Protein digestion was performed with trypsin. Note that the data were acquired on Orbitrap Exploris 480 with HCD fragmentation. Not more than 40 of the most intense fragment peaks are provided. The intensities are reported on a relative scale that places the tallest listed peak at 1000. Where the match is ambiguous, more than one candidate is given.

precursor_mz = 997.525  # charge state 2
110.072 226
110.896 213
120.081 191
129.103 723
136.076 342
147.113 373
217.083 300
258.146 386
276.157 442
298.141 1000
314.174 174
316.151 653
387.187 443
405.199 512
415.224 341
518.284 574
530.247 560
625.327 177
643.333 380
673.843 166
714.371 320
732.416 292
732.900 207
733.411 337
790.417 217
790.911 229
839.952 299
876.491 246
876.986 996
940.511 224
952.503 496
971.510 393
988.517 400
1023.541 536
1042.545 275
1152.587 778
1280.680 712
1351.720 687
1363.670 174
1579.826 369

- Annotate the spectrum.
  129.103 -> y_1-H2O+; 136.076 -> immonium Y; 147.113 -> y_1+; 217.083 -> b_2+; 258.146 -> y_2-H2O+; 276.157 -> y_2+; 298.141 -> b_3-H2O+; 314.174 -> int VVD; 316.151 -> b_3+; 387.187 -> y_3-H2O+; 405.199 -> y_3+; 415.224 -> b_4+; 518.284 -> y_4+; 530.247 -> b_5+; 625.327 -> b_6-H2O+; 643.333 -> b_6+; 714.371 -> b_7+; 732.416 -> y_6+; 732.900 -> y_13++; 790.417 -> y_14++; 790.911 -> y_14++ 13C; 839.952 -> y_15++; 952.503 -> y_8+; 971.510 -> b_9+; 988.517 -> precursor-H2O++; 1023.541 -> y_9+; 1042.545 -> b_10+; 1152.587 -> y_10+; 1280.680 -> y_11+; 1351.720 -> y_12+; 1363.670 -> b_13+; 1579.826 -> y_14+

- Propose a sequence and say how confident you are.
  DTVVDLAKEAGYTIIEEK
Confidence: 99%
Runners-up: none close

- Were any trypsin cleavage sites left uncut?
  1 (after K8).